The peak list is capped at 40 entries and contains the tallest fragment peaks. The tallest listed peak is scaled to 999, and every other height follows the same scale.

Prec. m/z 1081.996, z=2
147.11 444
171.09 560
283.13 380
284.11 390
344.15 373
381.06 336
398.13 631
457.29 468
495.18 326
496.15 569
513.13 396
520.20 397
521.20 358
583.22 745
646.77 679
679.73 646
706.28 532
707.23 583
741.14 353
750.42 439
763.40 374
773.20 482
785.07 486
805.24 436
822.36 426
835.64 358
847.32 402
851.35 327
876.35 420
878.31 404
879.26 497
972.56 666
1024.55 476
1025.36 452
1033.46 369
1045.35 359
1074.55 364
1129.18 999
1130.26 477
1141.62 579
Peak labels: 147.11: y1; 284.11: b3-H2O; 520.20: y4; 835.64: y7
ID: FPGQDDSYDTTTTLTLEMK
Probability: 0.60
Also possible: something else - 0.40
Measured neutral mass: 2161.977 Da

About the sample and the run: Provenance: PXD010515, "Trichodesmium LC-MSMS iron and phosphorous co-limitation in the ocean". The sample is from Trichodesmium erythraeum IMS101. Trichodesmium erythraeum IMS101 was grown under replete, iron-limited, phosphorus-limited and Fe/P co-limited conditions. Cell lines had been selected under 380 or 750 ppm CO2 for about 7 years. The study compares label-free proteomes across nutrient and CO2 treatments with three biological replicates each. Cleavage enzyme: trypsin. The instrument used was Orbitrap Fusion. Fragment masses are of low resolution, good to about 0.5 m/z.